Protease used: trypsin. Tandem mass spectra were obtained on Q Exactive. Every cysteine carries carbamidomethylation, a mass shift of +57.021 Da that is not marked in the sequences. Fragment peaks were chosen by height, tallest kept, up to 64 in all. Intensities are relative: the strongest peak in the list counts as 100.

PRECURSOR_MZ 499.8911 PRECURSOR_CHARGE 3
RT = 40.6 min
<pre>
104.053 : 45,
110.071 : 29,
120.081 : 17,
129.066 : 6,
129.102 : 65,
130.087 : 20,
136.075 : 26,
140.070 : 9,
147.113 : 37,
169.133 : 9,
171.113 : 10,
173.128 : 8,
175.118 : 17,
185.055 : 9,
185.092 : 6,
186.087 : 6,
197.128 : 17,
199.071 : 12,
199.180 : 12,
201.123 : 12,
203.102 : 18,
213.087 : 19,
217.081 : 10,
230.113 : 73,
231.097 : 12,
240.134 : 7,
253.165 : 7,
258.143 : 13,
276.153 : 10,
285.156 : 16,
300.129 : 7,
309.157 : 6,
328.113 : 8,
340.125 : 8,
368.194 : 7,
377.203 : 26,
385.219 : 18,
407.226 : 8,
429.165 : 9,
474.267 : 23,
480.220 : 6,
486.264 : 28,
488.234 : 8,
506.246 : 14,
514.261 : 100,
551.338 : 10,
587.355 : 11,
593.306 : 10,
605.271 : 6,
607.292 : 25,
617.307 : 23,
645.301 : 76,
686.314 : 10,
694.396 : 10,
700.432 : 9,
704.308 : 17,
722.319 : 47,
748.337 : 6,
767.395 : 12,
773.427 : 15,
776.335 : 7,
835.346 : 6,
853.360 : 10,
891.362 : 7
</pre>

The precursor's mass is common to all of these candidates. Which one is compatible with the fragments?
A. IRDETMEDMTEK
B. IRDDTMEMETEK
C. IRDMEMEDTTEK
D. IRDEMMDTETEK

(D)
Matches (b and y ions) = 5 for A, 5 for B, 8 for C and 12 for D.

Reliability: secure
Assignments: M immonium = 104.053, y(1)-18 = 129.102, y(1)-17 = 130.087, y(1) = 147.113, internal DT-18 = 199.071, internal TE-28 = 203.102, internal TE-18 = 213.087, internal DT = 217.081, internal TE = 231.097, b(2)-17 = 253.165, y(2)-18 = 258.143, y(2) = 276.153, b(3)-17 = 368.194, y(3) = 377.203, b(3) = 385.219, a(4) = 486.264, y(4)-18 = 488.234, y(4) = 506.246, b(4) = 514.261, y(5) = 607.292, a(5) = 617.307, b(5) = 645.301, y(6)-18 = 704.308, y(6) = 722.319, b(6) = 776.335, y(7)-18 = 835.346, y(7) = 853.360, b(7) = 891.362